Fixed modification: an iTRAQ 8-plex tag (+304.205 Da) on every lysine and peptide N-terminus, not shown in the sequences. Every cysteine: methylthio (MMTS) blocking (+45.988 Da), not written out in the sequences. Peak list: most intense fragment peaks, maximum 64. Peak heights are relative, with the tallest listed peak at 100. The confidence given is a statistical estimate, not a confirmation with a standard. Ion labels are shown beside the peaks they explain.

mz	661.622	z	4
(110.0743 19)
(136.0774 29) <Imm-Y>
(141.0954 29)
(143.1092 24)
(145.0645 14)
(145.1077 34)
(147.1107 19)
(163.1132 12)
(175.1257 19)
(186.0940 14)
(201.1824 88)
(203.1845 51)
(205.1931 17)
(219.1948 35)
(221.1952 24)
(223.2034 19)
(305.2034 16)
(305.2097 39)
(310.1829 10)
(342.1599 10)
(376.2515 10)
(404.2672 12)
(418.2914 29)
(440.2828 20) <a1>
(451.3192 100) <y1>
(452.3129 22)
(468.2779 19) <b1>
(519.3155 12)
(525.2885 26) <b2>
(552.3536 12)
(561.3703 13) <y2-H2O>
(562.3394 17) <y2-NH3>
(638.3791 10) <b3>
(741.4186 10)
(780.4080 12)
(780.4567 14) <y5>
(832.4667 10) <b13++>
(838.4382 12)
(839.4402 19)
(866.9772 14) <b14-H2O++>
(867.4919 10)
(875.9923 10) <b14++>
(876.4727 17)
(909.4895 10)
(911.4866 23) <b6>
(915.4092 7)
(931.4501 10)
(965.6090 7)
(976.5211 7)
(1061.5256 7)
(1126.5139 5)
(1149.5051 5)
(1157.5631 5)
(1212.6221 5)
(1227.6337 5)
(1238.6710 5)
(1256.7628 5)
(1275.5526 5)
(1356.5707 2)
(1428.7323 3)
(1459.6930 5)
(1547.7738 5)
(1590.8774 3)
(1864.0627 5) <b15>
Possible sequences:
* YGISGELAMRPLASLSGGQK (confidence 0.90)
PTMs: only the fixed ones
Monoisotopic mass: 2642.4675 Da
Share of listed intensity explained: 29%
Protein match: ATP-binding cassette sub-family F member 3 (ABCF3, Q9NUQ8)
Location: 597-616
Organism: Homo sapiens
Neutral mass: 2642.459 Da
Residues the ladder does not order: S4-E6, L7-A13, S16-Q19

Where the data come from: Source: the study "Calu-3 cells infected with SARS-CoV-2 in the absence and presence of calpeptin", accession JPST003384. This one is from Homo sapiens. Sample conditions: strain: Calu-3; material: cells. Enzyme used for proteolysis: trypsin. Spectra were acquired on TripleTOF 5600.